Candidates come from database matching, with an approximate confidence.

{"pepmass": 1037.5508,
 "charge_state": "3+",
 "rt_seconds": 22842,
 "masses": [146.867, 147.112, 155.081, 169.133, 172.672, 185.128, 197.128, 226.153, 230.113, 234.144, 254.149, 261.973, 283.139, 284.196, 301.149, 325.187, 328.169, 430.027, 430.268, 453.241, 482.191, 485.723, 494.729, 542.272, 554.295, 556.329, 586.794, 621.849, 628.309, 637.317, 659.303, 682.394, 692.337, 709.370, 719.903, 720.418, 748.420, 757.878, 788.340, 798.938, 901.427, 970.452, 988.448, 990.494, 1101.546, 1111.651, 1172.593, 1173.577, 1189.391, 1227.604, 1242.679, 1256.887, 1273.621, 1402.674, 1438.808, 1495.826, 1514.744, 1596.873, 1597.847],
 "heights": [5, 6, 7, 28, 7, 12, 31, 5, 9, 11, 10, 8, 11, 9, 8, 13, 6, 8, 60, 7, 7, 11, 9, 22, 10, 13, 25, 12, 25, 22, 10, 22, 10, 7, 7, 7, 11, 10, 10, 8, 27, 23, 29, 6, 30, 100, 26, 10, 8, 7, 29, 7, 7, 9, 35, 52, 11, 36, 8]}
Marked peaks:
m/z 147.11: y1
m/z 155.08: internal GP
m/z 169.13: internal PV-CO
m/z 185.13: internal LA
m/z 197.13: internal PV
m/z 226.15: internal KP
m/z 230.11: internal TQ
m/z 234.14: y2
m/z 254.15: internal GPV
m/z 283.14: b3-H2O
m/z 301.15: b3
m/z 325.19: internal PVQ
m/z 328.17: internal PVM
m/z 430.27: y4
m/z 453.24: internal PVQQ
m/z 485.72: b10-H2O^2
m/z 494.73: b10^2
m/z 542.27: b11-H2O^2
m/z 554.30: internal PVQQT
m/z 556.33: y10^2
m/z 586.79: b12^2
m/z 621.85: y11^2
m/z 628.31: b13-H2O^2
m/z 637.32: b13^2
m/z 659.30: b7
m/z 692.34: b14-H2O^2
m/z 719.90: y13^2
m/z 748.42: y14^2
m/z 757.88: b15^2
m/z 788.34: b8
m/z 798.94: y15^2
m/z 901.43: b9
m/z 970.45: b10-H2O
m/z 988.45: b10
m/z 1101.55: b11
m/z 1111.65: y10
m/z 1172.59: b12
m/z 1242.68: y11
m/z 1273.62: b13
m/z 1438.81: y13
m/z 1495.83: y14
m/z 1514.74: b15
m/z 1596.87: y15
Proposed peptides:
1. KGDSEAAELSLATQLTGPVMPVQQTKPVSK - 0.99
Modifications: none
Explained intensity: 86%
Backbone bonds with an ion: 16 of 29
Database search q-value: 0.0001
Measured neutral mass: 3109.631 Da
Stretches of unproven order: K1-D3, S4-A7, Q14-L15, P18-V19, P21-K26, P27-V28

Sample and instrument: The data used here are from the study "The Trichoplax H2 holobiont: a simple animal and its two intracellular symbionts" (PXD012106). Species of origin: Trichoplax sp. H2. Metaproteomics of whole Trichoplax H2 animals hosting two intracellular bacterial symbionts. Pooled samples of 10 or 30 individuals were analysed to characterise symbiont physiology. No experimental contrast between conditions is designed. Recorded for this sample: material: whole animals. Proteolytic enzyme: trypsin. Fragmentation by HCD; spectra measured on Q Exactive.